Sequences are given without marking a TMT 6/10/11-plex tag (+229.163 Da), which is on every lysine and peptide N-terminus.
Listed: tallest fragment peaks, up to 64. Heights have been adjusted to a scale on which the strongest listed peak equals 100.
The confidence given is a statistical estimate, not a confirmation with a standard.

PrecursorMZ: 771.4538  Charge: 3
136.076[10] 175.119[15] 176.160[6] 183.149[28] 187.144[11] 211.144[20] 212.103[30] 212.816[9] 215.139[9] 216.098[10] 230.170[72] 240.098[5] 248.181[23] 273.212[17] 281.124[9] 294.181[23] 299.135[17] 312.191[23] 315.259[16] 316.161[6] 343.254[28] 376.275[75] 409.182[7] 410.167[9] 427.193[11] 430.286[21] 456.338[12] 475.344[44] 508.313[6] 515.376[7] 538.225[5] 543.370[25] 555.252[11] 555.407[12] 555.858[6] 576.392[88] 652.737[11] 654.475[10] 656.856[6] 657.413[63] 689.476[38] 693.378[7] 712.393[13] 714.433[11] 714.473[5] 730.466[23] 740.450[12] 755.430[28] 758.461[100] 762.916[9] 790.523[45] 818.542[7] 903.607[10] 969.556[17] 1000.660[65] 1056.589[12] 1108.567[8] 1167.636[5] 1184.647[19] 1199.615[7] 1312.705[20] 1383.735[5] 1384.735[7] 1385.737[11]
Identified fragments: 376.275 -> y1 +K, 475.344 -> y2 +V, 576.392 -> y3 +T, 689.476 -> y4 +I, 790.523 -> y5 +T, 903.607 -> y6 +L, 1000.660 -> y7 +P, 343.254 -> b1 +L, 430.286 -> b2 +S, 543.370 -> b3 +I, 657.413 -> b4 +N, 758.461 -> b5 +T, 969.556 -> b7 +PN, 1056.589 -> b8 +S, 1184.647 -> b9 +Q, 1312.705 -> b10 +Q, 555.858 -> y8-H2O²⁺, 740.450 -> b5-H2O, 315.259 -> a1, 515.376 -> a3, 730.466 -> a5, 183.149 -> int(PL-CO), 187.144 -> int(LT-CO), 211.144 -> int(PL), 212.103 -> int(PN), 215.139 -> int(LT), 216.098 -> int(NT), 281.124 -> int(PNS-H2O), 294.181 -> int(PLT-H2O), 299.135 -> int(PNS), 312.191 -> int(PLT), 427.193 -> int(NTPN), 555.252 -> int(PNSQQ), 230.170 -> intact tag
Candidates:
  LSINTPNSQQPLTITVK (prob. 0.99)
Elemental formula: C97[13C]8H180N24[15N]2O31 | Precursor mass error: -5.2 ppm | Cleavages seen: 15 of 16 | Protein: Complement C3 (C3, A0A9L0RG95) | Protein positions: 481-497 | Species: Equus caballus

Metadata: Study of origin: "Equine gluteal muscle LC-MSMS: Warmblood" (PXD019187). The sample material stems from Equus caballus. Digestion protease: trypsin. The measurements were made on Q Exactive HF.